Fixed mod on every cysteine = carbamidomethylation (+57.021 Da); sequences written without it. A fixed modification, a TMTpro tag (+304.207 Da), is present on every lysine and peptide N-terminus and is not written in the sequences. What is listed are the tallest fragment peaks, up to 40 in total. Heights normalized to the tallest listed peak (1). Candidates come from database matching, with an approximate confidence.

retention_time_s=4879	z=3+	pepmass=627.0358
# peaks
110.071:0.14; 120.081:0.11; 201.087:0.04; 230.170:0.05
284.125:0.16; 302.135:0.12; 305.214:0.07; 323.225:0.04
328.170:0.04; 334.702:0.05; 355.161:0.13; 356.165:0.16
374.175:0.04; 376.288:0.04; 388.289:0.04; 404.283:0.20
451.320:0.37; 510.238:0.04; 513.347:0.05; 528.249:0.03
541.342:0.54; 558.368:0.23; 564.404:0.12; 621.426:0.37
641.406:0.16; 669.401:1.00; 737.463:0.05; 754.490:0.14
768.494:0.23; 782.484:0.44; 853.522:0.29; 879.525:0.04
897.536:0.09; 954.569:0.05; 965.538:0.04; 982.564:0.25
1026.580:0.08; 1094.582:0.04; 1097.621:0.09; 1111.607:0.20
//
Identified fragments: 110.071 (imm(H)), 120.081 (imm(F)), 201.087 (AE internal), 305.214 (whole tag), 376.288 (a1), 404.283 (b1), 451.320 (y1), 513.347 (a2), 541.342 (b2), 564.404 (y2), 621.426 (y3), 641.406 (a3), 669.401 (b3), 754.490 (a4), 768.494 (y4), 782.484 (b4), 853.522 (b5), 879.525 (y5-H2O), 897.536 (y5), 954.569 (a6), 965.538 (b6-NH3), 982.564 (b6), 1026.580 (y6), 1094.582 (b7-NH3), 1097.621 (y7), 1111.607 (b7)
Possible identities:
* VHQLAEEFGLK [99%]
Modifications: only the fixed ones
Elemental formula: C74[13C]14H141N17[15N]4O23
Backbone bonds with an ion: 10 of 10
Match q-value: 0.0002
Protein match: DNA-binding protein SMUBP-2 (Ighmbp2, Q9EQN5)
Residues: 756-766
Protein's organism: Rattus norvegicus
Precursor neutral mass: 1878.086 Da
Order not fixed by the main ion series: none

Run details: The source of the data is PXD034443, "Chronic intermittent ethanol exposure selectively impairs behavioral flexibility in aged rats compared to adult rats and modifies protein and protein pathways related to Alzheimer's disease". The material is from Rattus norvegicus. Sample details: material: hippocampus; time: young adult (8 weeks old at start); tmt mix: ethanol gavage and water gavage rats; fraction: 9. Protein digestion was performed with trypsin. Recorded on Q Exactive HF.